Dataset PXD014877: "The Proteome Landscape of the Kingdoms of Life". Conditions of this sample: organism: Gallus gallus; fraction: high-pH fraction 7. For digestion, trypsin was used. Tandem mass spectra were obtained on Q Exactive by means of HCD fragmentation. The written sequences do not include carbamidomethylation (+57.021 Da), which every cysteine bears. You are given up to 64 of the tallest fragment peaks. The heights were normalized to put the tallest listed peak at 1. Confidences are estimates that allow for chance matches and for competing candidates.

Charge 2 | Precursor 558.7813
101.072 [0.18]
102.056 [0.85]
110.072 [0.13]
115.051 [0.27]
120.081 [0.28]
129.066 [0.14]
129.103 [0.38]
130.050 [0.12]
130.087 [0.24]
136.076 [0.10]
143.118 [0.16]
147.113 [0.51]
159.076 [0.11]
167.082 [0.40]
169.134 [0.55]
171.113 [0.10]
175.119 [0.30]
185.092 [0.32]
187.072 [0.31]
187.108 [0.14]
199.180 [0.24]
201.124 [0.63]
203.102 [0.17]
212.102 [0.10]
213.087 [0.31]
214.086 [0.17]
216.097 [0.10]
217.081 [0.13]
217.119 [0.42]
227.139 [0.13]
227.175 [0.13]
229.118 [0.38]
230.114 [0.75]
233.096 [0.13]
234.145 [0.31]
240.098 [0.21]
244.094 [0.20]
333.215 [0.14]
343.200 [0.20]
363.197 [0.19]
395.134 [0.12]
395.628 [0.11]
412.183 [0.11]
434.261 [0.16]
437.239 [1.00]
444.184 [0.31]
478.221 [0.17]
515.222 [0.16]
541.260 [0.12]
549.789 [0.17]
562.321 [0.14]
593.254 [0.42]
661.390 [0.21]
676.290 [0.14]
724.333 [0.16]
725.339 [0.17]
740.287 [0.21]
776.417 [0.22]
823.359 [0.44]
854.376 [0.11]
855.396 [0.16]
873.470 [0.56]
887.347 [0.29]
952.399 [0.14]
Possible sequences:
* GGEPDVQTVSK | very high
PTMs: none
Calculated mass: 1115.5459 Da
Bond coverage: 9 of 10
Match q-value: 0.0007
From protein: Nucleolar GTP-binding protein 2 (GNL2, A0A8V0YQ98)
Residues: 501-511
Order taken from the database: none
Fragment annotation: 437.239 -> y8²⁺; 102.056 -> E immonium; 873.470 -> y8; 147.113 -> y1; 217.119 -> y2-NH3; 129.103 -> y1-H2O; 234.145 -> y2; 115.051 -> b2; 130.087 -> y1-NH3; 776.417 -> y7; 661.390 -> y6; 244.094 -> b3; 101.072 -> Q immonium; 434.261 -> y4; 333.215 -> y3; 562.321 -> y5; 541.260 -> internal PDVQT; 216.097 -> a3